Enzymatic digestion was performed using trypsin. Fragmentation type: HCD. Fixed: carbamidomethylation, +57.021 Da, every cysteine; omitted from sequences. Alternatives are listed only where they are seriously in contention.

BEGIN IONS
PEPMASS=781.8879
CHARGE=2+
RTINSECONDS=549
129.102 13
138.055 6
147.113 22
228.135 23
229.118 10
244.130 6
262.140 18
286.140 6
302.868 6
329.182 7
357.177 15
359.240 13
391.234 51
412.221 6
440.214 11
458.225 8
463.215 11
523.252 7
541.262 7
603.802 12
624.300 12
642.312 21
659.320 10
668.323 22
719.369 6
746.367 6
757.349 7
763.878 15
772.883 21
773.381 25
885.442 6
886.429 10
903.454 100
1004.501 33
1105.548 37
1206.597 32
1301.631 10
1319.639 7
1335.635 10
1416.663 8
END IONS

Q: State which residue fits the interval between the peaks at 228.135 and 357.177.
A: The spacing of 129.042 matches glutamate (E), whose residue mass is 129.043.

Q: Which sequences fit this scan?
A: AGVETTTPSKQSNN[Deamidated]K (high, 99%)

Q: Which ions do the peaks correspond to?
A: 147.113 y1; 262.140 y2; 463.215 y4; 719.369 y6; 903.454 y8; 1004.501 y9; 1105.548 y10; 1206.597 y11; 603.802 y11^2+; 1335.635 y12; 668.323 y12^2+; 746.367 y14^2+; 228.135 b3; 357.177 b4; 458.225 b5; 1301.631 b13; 1416.663 b14; 129.102 y1-H2O; 244.130 y2-H2O; 885.442 y8-H2O; 886.429 y8-NH3; 659.320 y12-H2O^2+; 440.214 b5-H2O; 541.262 b6-H2O; 642.312 b7-H2O; 329.182 a4; 772.883 parent-H2O^2+; 773.381 parent-NH3^2+; 229.118 int. VE; 286.140 int. GVE